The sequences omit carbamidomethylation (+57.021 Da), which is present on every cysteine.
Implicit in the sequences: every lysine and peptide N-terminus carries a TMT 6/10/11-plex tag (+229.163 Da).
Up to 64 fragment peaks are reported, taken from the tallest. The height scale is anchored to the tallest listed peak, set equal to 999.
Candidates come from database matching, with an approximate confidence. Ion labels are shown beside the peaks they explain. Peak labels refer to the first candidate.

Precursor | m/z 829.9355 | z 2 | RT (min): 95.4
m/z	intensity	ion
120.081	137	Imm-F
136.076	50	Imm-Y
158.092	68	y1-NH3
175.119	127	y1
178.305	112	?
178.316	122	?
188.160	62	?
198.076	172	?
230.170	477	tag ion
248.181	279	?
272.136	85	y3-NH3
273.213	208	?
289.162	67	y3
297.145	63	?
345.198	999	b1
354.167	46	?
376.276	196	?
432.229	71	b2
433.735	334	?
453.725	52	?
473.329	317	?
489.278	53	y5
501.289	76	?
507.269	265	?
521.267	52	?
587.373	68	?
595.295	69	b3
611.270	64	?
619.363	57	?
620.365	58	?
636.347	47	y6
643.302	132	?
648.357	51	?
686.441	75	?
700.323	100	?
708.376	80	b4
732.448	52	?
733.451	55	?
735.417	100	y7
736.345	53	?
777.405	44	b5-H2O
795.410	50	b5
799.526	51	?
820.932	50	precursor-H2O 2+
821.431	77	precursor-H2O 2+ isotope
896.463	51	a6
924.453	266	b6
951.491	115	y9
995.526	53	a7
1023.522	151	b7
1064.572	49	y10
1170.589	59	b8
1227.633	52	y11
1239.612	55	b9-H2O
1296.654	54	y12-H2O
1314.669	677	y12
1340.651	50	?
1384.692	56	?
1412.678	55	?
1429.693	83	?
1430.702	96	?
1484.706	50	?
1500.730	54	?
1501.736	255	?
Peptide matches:
* N(deam)SYLSEVFSIGGR: 99%
Modifications: deamidation on N1 | Elemental formula: C71[13C]4H116N17[15N]O24 | Calculated monoisotopic mass: 1657.8514 Da | Precursor error: +3.0 ppm | Explained intensity: 52% | Precursor neutral mass: 1657.856 Da | Order not fixed by the main ion series: S9-I10

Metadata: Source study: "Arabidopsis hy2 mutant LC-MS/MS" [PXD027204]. The sample is from Arabidopsis thaliana. Seedlings lysed in urea/SDS buffer, FASP digestion, TMT6 labelling, offline pre-fractionation on Ultimate 3000, nano-LC-MS/MS on Orbitrap Fusion Lumos with EASY-nLC; Proteome Discoverer 2.1 and Scaffold Q+. Experimental condition: strain: Col-4; material: seedlings; genotype: wild type; medium: half-strength Murashige and Skoog, 1% sucrose, agar; fraction: 5. Proteins were proteolysed with trypsin. How were the spectra acquired? On Orbitrap Fusion Lumos, using HCD.